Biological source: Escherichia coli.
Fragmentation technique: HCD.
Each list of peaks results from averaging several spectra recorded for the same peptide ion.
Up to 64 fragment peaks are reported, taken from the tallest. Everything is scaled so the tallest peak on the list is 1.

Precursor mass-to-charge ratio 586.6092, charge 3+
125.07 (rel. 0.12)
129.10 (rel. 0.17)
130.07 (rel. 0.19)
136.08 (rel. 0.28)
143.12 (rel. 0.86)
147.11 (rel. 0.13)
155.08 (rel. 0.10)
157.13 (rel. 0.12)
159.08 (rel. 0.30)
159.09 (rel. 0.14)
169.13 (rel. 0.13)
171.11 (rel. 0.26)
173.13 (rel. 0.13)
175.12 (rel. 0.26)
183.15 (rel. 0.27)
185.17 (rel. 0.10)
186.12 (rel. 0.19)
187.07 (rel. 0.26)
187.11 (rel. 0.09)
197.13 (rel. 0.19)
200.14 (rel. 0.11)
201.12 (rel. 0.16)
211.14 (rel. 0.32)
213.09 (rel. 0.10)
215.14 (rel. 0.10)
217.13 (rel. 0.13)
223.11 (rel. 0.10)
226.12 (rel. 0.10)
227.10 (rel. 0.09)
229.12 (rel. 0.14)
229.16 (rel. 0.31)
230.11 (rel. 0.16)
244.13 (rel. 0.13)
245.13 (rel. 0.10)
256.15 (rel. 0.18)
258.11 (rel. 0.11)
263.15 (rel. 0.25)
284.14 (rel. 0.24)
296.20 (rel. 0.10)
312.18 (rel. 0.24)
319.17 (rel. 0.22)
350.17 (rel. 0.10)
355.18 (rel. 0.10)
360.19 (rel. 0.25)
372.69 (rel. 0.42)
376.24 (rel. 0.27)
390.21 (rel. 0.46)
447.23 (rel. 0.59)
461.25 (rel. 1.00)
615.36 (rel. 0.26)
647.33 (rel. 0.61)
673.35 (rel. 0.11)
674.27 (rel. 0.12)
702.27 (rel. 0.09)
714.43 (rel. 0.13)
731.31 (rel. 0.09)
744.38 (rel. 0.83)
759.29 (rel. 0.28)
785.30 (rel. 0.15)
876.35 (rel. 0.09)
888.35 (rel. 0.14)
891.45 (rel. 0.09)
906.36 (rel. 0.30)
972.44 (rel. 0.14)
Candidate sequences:
* GISYE(co2)TATFPWAASGR, 0.99
Elemental formula: C79H112N20O26; Calculated mass: 1756.8057 Da; Bond coverage: 8 of 15; From protein: Dihydrolipoyl dehydrogenase (lpdA, P0A9P0); Location: 371-386; Organism: Escherichia coli; Residues whose order the peaks leave open: G1-I2, S3-T8, S14-G15
Fragment matches:
125.07 (rel. 0.12) [unassigned]
129.10 (rel. 0.17) [unassigned]
130.07 (rel. 0.19) [unassigned]
136.08 (rel. 0.28) [imm(Y)]
143.12 (rel. 0.86) [a2]
147.11 (rel. 0.13) [unassigned]
155.08 (rel. 0.10) [unassigned]
157.13 (rel. 0.12) [unassigned]
159.08 (rel. 0.30) [unassigned]
159.09 (rel. 0.14) [imm(W)]
169.13 (rel. 0.13) [unassigned]
171.11 (rel. 0.26) [b2]
173.13 (rel. 0.13) [unassigned]
175.12 (rel. 0.26) [y1]
183.15 (rel. 0.27) [unassigned]
185.17 (rel. 0.10) [unassigned]
186.12 (rel. 0.19) [unassigned]
187.07 (rel. 0.26) [unassigned]
187.11 (rel. 0.09) [unassigned]
197.13 (rel. 0.19) [unassigned]
200.14 (rel. 0.11) [unassigned]
201.12 (rel. 0.16) [unassigned]
211.14 (rel. 0.32) [unassigned]
213.09 (rel. 0.10) [unassigned]
215.14 (rel. 0.10) [unassigned]
217.13 (rel. 0.13) [unassigned]
223.11 (rel. 0.10) [unassigned]
226.12 (rel. 0.10) [unassigned]
227.10 (rel. 0.09) [unassigned]
229.12 (rel. 0.14) [unassigned]
229.16 (rel. 0.31) [unassigned]
230.11 (rel. 0.16) [internal-AAS]
244.13 (rel. 0.13) [unassigned]
245.13 (rel. 0.10) [unassigned]
256.15 (rel. 0.18) [unassigned]
258.11 (rel. 0.11) [unassigned]
263.15 (rel. 0.25) [unassigned]
284.14 (rel. 0.24) [unassigned]
296.20 (rel. 0.10) [unassigned]
312.18 (rel. 0.24) [unassigned]
319.17 (rel. 0.22) [y3]
350.17 (rel. 0.10) [unassigned]
355.18 (rel. 0.10) [internal-PWA]
360.19 (rel. 0.25) [unassigned]
372.69 (rel. 0.42) [y7(2+)]
376.24 (rel. 0.27) [unassigned]
390.21 (rel. 0.46) [y4]
447.23 (rel. 0.59) [unassigned]
461.25 (rel. 1.00) [y5]
615.36 (rel. 0.26) [unassigned]
647.33 (rel. 0.61) [y6]
673.35 (rel. 0.11) [unassigned]
674.27 (rel. 0.12) [unassigned]
702.27 (rel. 0.09) [unassigned]
714.43 (rel. 0.13) [unassigned]
731.31 (rel. 0.09) [unassigned]
744.38 (rel. 0.83) [y7]
759.29 (rel. 0.28) [unassigned]
785.30 (rel. 0.15) [unassigned]
876.35 (rel. 0.09) [unassigned]
888.35 (rel. 0.14) [unassigned]
891.45 (rel. 0.09) [y8]
906.36 (rel. 0.30) [unassigned]
972.44 (rel. 0.14) [unassigned]